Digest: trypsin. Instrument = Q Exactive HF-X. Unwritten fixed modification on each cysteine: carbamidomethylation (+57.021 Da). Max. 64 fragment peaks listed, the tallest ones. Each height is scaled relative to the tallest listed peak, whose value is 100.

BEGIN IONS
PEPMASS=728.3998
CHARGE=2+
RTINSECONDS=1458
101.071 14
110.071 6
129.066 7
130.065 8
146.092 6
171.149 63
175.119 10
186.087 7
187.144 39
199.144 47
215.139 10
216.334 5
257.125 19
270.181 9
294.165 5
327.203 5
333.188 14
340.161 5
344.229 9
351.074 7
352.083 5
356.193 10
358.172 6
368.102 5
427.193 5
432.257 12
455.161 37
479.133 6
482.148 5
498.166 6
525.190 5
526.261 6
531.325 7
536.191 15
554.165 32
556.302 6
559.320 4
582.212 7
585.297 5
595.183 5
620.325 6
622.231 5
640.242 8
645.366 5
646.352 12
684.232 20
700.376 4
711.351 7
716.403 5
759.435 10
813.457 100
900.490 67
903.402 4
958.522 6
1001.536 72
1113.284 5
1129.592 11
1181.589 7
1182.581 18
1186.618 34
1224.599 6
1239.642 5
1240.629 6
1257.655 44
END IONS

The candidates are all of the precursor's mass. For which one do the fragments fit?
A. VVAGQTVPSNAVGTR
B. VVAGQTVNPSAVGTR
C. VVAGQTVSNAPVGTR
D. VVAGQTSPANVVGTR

D
Counting the matched b and y ions gives 12 for A, 12 for B, 12 for C and 15 for D.

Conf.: 99%
Peak identities: 101.07 is immonium Q, 129.07 is internal AG, 171.15 is a2, 175.12 is y1, 186.09 is internal GQ, 199.14 is b2, 257.13 is internal AGQ, 270.18 is b3, 327.20 is b4, 333.19 is y3, 356.19 is internal VAGQ, 358.17 is internal AGQT, 432.26 is y4, 531.33 is y5, 585.30 is y12-NH3(2+), 620.33 is y13-H2O(2+), 645.37 is y6, 716.40 is y7, 813.46 is y8, 900.49 is y9, 1001.54 is y10, 1129.59 is y11, 1186.62 is y12, 1239.64 is y13-H2O, 1240.63 is y13-NH3, 1257.66 is y13